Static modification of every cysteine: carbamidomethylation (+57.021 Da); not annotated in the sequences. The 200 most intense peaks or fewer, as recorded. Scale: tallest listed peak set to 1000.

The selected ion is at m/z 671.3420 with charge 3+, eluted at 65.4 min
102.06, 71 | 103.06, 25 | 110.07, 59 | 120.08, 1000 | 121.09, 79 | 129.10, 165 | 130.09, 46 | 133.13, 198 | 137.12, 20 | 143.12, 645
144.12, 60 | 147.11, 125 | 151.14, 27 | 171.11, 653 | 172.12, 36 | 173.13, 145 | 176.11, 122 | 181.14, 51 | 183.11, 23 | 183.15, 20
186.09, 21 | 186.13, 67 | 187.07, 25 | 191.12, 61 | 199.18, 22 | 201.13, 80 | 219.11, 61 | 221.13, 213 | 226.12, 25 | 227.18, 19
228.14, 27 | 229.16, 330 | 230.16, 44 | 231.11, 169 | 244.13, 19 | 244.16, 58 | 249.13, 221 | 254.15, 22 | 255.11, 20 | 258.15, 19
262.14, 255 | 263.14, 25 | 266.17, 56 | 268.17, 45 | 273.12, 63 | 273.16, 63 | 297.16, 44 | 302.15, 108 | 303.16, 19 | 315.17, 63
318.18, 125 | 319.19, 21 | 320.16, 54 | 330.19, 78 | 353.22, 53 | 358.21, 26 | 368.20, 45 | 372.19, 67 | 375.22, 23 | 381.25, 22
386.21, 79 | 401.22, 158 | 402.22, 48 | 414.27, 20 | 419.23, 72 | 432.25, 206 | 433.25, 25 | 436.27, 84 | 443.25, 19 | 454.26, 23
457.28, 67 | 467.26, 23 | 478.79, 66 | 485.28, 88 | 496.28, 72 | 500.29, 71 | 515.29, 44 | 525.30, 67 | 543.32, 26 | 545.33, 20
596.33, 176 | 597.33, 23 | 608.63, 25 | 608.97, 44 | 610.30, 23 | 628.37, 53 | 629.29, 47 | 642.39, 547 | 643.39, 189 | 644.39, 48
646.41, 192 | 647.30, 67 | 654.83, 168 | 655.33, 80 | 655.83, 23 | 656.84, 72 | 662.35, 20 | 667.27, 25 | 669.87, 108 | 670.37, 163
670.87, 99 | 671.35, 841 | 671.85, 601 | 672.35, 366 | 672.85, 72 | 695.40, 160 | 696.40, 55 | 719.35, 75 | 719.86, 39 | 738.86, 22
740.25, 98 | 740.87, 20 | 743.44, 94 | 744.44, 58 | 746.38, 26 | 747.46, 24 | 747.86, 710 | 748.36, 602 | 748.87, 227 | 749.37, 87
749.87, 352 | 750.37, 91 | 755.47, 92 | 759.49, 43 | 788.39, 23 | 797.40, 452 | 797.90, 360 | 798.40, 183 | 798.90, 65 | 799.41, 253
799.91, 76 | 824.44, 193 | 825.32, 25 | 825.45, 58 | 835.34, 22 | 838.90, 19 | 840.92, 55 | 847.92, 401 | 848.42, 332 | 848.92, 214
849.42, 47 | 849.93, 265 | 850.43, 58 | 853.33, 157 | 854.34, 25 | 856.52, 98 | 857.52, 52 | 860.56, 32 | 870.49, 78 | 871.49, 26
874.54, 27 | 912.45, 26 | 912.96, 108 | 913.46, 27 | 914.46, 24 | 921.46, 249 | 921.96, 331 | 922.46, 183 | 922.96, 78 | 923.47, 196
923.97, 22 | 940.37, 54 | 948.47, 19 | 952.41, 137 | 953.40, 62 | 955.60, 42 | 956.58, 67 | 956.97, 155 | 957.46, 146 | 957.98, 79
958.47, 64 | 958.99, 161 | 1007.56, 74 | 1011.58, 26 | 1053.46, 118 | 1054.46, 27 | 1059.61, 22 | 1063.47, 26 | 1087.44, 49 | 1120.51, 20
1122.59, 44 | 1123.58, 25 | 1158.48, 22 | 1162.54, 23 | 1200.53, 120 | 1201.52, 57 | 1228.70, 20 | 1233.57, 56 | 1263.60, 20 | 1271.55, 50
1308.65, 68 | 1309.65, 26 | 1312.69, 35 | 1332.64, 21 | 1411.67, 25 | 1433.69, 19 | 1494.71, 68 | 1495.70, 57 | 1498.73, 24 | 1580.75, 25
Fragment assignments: [(147.11, "y1 +K"), (262.14, "y2 +D"), (375.22, "y3 +I"), (432.25, "y4 +G"), (545.33, "y5 +I"), (642.39, "y6 +P"), (755.47, "y7 +I"), (870.49, "y8 +D"), (1007.56, "y9 +H"), (1122.59, "y10 +D"), (1308.65, "y12 +GE"), (654.83, "y12++"), (719.35, "y13++ +E"), (1494.71, "y14 +G"), (747.86, "y14++"), (797.40, "y15++ +V"), (847.92, "y16++ +T"), (921.46, "y17++ +F"), (956.97, "y18++ +A"), (171.11, "b2 +VA"), (318.18, "b3 +F"), (419.23, "b4 +T"), (1580.75, "b15"), (129.10, "y1-H2O"), (130.09, "y1-NH3"), (244.13, "y2-H2O"), (738.86, "y14-H2O++"), (788.39, "y15-H2O++"), (912.45, "y17-H2O++"), (948.47, "y18-NH3++"), (401.22, "b4-H2O"), (500.29, "b5-H2O"), (143.12, "a2"), (173.13, "internal TV-CO"), (183.11, "internal TV-H2O"), (187.07, "internal GE"), (191.12, "internal AF-CO"), (201.13, "internal TV"), (219.11, "internal AF"), (221.13, "internal FT-CO"), (231.11, "internal FT-H2O"), (249.13, "internal FT"), (258.15, "internal TVG"), (268.17, "internal PIG"), (302.15, "internal AFT-H2O"), (320.16, "internal AFT"), (381.25, "internal IPIG"), (496.28, "internal PIGID"), (102.06, "imm(E)"), (110.07, "imm(H)"), (120.08, "imm(F)"), (121.09, "imm(F) isotope"), (144.12, "a2 isotope"), (172.12, "b2 isotope"), (263.14, "y2 isotope"), (303.16, "internal AFT-H2O isotope"), (319.19, "b3 isotope"), (402.22, "b4-H2O isotope"), (433.25, "y4 isotope"), (643.39, "y6 isotope"), (644.39, "y6 2nd isotope"), (655.33, "y12++ isotope"), (655.83, "y12++ 2nd isotope"), (748.36, "y14++ isotope"), (748.87, "y14++ 2nd isotope"), (749.37, "y14++ 3rd isotope"), (797.90, "y15++ isotope"), (798.40, "y15++ 2nd isotope"), (798.90, "y15++ 3rd isotope"), (848.42, "y16++ isotope"), (848.92, "y16++ 2nd isotope"), (849.42, "y16++ 3rd isotope"), (871.49, "y8 isotope"), (921.96, "y17++ isotope"), (922.46, "y17++ 2nd isotope"), (922.96, "y17++ 3rd isotope"), (1309.65, "y12 isotope"), (1495.70, "y14 isotope")]
Top candidate: VAFTVGEGEDHDIPIGIDK
Assignment confidence: almost certain, 99%
Not ruled out: none found
Mods: none
Molecular formula: C89H138N22O31
Theoretical neutral mass: 2010.9898 Da
Backbone bonds with an ion: 17 of 18
Protein: Peptidyl-prolyl cis-trans isomerase FKBP5 (FKBP5, Q13451)
Location: 186-204
Species: Homo sapiens
Neutral mass: 2011.004 Da

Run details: Derived from Homo sapiens. Recorded for this sample: extract: whole proteome; method: triplex SILAC (light/medium/heavy), basic reversed-phase fractionation, Q Exactive; silac mix: light DMSO, medium lenalidomide 1 uM, heavy lenalidomide 10 uM; fraction: 23. Method used for fragmentation: HCD.